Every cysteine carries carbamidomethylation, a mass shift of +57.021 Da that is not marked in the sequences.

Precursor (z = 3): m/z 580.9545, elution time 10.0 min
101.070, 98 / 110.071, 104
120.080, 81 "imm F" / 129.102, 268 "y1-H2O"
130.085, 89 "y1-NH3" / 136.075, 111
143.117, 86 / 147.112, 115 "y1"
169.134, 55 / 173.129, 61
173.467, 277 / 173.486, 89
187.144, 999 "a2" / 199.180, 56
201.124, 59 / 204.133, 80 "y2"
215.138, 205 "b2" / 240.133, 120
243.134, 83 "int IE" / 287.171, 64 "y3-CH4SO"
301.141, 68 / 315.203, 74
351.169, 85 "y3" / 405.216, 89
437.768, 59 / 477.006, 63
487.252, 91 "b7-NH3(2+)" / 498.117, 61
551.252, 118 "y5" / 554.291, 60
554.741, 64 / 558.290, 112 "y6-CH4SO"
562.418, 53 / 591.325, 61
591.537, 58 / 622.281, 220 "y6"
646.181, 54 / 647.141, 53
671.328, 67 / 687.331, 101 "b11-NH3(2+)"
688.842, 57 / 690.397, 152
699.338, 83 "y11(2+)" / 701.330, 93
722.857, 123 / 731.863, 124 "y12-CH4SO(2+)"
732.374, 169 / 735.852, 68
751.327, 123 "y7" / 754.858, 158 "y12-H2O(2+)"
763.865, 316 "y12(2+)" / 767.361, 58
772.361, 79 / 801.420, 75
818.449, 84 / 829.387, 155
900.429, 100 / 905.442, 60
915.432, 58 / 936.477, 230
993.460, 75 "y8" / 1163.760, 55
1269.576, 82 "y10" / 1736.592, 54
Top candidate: TIEKFEK(gg)EAAEM(ox)GK
Certainty: 0.98
Elemental formula: C74H121N19O27S; Intensity explained: 50%; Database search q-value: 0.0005; Observed mass: 1739.842 Da

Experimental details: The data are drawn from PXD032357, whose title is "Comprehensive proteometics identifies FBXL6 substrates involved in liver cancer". Source organism: Mus musculus. Sample conditions: material: liver tissue; health: hepatocellular carcinoma. The digestion used trypsin. Fragment spectra were generated by HCD and measured on Orbitrap Fusion.